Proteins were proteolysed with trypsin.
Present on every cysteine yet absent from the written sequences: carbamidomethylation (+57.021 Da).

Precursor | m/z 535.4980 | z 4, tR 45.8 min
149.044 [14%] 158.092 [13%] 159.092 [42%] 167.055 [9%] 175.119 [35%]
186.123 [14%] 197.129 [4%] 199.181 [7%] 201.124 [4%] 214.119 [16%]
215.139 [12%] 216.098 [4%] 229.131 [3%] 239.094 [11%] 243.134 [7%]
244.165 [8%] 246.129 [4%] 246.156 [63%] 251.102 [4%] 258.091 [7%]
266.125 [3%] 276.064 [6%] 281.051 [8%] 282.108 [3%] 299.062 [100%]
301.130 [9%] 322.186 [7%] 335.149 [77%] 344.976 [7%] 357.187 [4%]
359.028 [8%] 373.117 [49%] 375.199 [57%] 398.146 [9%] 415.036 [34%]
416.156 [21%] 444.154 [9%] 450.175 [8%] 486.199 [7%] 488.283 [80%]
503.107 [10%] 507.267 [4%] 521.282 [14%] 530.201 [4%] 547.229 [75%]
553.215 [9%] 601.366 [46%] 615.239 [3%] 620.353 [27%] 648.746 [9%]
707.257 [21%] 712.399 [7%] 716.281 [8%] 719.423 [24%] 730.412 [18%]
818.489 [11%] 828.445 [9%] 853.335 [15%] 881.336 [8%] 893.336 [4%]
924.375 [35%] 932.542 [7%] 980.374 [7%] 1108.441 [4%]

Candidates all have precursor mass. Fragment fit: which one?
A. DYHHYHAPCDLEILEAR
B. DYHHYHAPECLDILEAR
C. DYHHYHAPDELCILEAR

Final answer: A, DYHHYHAPCDLEILEAR. b and y ion matches: 12 for A, 10 for B and 10 for C.

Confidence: confident, 99%
Fragment ions: 158.092 y1-NH3, 175.119 y1, 229.131 y2-NH3, 246.156 y2, 251.102 a2, 357.187 y3-H2O, 373.117 PCD internal, 375.199 y3, 398.146 b3-H2O, 416.156 b3, 444.154 APCD internal, 486.199 PCDL internal, 488.283 y4, 553.215 b4, 601.366 y5, 615.239 PCDLE internal, 648.746 b10++, 712.399 y6-H2O, 716.281 b5, 730.412 y6, 853.335 b6, 924.375 b7
Apparently also in the isolation window: IAHQAVVVNVGASWCPDCR (4+, m/z 535.51): 322.186 b3, 335.149 y2, 450.175 y3, 521.282 b5, 547.229 y4, 620.353 b6, 707.257 y5, 719.423 b7, 818.489 b8, 893.336 y6, 980.374 y7